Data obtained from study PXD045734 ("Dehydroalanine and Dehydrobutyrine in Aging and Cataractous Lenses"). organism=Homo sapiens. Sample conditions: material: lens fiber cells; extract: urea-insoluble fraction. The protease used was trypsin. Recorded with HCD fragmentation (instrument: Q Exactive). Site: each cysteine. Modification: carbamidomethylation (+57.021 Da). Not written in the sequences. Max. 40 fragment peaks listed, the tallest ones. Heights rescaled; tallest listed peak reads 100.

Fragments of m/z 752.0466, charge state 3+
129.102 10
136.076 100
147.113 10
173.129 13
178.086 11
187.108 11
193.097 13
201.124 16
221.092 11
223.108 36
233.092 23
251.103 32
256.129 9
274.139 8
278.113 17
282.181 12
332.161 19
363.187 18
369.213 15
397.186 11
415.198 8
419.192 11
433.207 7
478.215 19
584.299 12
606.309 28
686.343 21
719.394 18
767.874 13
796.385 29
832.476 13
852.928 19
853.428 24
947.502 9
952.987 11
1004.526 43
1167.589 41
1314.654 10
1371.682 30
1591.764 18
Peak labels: 147.113 -> y_1 +K, 363.187 -> y_3 +SE, 478.215 -> y_4 +D, 606.309 -> y_5 +K, 719.394 -> y_6 +I, 832.476 -> y_7 +I, 947.502 -> y_8 +D, 1004.526 -> y_9 +G, 1167.589 -> y_10 +Y, 584.299 -> y_10++, 1314.654 -> y_11 +F, 1371.682 -> y_12 +G, 686.343 -> y_12++, 767.874 -> y_13++ +Y, 1591.764 -> y_14 +G, 796.385 -> y_14++, 852.928 -> y_15++ +L, 952.987 -> y_17++ +SL, 251.103 -> b_2 +YS, 129.102 -> y_1-H2O, 233.092 -> b_2-H2O, 332.161 -> b_3-H2O, 419.192 -> b_4-H2O, 223.108 -> a_2, 173.129 -> SL-CO internal, 187.108 -> SV internal, 193.097 -> GY-CO internal, 201.124 -> SL internal, 221.092 -> GY internal, 256.129 -> SVS-H2O internal, 274.139 -> SVS internal, 278.113 -> GYG internal, 136.076 -> Y immonium, 853.428 -> y_15++ 13C
Interpretation: YSVSLLGYGFYGDIIKDSEK [very high, 99%]
Mass error: -1.1 ppm | Explained intensity: 92% | Cleavages seen: 16 of 19 | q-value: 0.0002 | Source protein: Ceramide kinase (CERK, Q8TCT0) | Protein positions: 283-302 | Observed mass: 2253.118 Da